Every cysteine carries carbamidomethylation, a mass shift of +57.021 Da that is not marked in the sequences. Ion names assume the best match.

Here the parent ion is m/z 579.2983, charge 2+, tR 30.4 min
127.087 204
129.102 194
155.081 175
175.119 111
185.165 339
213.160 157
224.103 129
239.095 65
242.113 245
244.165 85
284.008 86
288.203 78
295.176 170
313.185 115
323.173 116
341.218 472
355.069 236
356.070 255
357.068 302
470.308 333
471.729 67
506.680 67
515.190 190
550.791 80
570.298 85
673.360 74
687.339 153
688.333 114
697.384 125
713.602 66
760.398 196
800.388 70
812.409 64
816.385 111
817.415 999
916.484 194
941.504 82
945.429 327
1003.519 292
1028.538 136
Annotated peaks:
175.119,y1
288.203,y2
673.360,y5
760.398,y6
817.415,y7
916.484,y8
1003.519,y9
550.791,y10^2
155.081,b2
242.113,b3
800.388,y7-NH3
224.103,b3-H2O
323.173,b4-H2O
127.087,a2
570.298,parent-H2O^2
Likeliest peptide: GPSVGSQQELR
Conf.: very strong
Formula: C47H80N16O18
Monoisotopic mass: 1156.5836 Da
Error: -1.4 ppm
Protein match: Mitotic checkpoint serine/threonine-protein kinase BUB1 (BUB1, O43683)
Residues: 326-336
Organism: Homo sapiens
Order taken from the database: Q7-E9

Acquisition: Organism: Homo sapiens. The technique used to fragment the peptides was HCD.